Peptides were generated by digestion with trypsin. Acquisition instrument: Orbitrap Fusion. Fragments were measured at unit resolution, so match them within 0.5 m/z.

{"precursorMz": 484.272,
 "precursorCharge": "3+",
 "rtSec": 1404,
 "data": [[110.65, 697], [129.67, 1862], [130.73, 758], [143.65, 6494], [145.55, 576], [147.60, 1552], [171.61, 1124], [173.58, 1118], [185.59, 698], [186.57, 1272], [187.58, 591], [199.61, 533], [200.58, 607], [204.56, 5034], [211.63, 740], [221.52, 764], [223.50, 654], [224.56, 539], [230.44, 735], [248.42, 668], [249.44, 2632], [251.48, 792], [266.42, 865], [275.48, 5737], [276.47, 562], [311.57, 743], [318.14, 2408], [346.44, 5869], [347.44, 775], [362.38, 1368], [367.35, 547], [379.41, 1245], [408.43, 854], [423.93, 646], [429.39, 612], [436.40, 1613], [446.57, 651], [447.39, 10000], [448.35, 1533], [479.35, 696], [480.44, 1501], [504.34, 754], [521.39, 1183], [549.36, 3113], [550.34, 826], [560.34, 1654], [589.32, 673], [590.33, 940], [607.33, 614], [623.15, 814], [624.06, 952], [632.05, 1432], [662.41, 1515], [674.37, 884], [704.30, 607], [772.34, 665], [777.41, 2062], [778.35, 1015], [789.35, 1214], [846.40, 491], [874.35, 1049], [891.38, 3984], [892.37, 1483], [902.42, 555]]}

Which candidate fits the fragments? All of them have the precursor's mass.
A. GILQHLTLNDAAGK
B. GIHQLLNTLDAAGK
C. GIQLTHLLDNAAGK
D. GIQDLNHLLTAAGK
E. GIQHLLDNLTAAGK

It is E, GIQHLLDNLTAAGK.

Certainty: 0.99
Assignments: y2 (204.56), b5++ or y3 (275.48), y4 (346.44), y5-H2O (429.39), b4 (436.40), b8++ (446.57), y5 (447.39), y5 13C (448.35), a5 (521.39), b5 (549.36), b5 13C (550.34), y6 (560.34), y12-H2O++ (632.05), b6 (662.41), y7 (674.37), b7 (777.41), b7 13C (778.35), y8 (789.35), b8 (891.38), b8 13C (892.37)